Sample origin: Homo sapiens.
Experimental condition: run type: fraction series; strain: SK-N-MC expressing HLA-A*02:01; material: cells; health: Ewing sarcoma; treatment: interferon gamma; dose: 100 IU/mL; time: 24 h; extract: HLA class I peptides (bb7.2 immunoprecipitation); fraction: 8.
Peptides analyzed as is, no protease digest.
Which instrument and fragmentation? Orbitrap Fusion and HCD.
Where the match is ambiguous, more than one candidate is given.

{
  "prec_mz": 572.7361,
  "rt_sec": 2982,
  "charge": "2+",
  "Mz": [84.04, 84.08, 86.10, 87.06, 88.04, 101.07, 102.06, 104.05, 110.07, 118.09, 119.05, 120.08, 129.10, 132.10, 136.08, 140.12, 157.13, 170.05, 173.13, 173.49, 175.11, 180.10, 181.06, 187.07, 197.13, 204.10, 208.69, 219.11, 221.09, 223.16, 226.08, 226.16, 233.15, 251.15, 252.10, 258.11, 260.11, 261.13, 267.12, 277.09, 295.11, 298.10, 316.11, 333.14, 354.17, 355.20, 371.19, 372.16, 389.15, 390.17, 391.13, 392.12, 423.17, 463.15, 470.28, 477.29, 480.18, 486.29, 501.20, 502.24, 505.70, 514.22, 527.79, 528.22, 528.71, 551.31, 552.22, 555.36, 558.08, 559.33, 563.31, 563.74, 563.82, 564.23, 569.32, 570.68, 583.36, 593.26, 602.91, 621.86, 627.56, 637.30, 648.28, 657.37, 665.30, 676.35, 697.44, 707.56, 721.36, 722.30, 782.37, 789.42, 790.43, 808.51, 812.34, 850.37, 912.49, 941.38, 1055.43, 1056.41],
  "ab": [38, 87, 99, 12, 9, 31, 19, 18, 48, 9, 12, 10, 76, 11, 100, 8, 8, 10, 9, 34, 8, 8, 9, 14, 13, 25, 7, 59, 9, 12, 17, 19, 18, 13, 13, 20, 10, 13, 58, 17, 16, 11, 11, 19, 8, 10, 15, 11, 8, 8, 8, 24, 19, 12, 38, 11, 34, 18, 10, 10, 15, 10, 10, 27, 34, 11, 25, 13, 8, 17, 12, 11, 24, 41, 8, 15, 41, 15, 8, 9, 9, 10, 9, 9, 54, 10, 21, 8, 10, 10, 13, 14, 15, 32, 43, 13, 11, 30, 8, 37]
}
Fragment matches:
- 204.10: y2
- 333.14: y3
- 480.18: y4
- 593.26: y5
- 722.30: y6
- 850.37: y7
- 295.11: b2
- 423.17: b3
- 552.22: b4
- 665.30: b5
- 812.34: b6
- 941.38: b7
- 1055.43: b8
- 187.07: y2-NH3
- 316.11: y3-NH3
- 463.15: y4-NH3
- 648.28: b5-NH3
- 267.12: a2
- 637.30: a5
- 563.74: precursor-H2O^2+
- 564.23: precursor-NH3^2+
- 371.19: int. QEL
- 372.16: int. ELM(+15.99)-H2O
- 389.15: int. MQE
- 390.17: int. ELM(+15.99)
- 391.13: int. M(+15.99)EN
- 502.24: int. MQEL
- 84.04: immonium E-H2O
- 86.10: immonium L/I
- 87.06: immonium N
- 101.07: immonium Q
- 102.06: immonium E
- 104.05: immonium M
- 136.08: immonium Y
ID: YMQELM(+15.99)ENA, 0.99
Molecular formula: C47H73N11O18S2; Mass error: +0.0 ppm; Share of listed intensity explained: 42%; Protein match: Protein Niban 1 (NIBAN1, Q9BZQ8); Residues: 442-450; Taxon: Homo sapiens; Precursor neutral mass: 1143.458 Da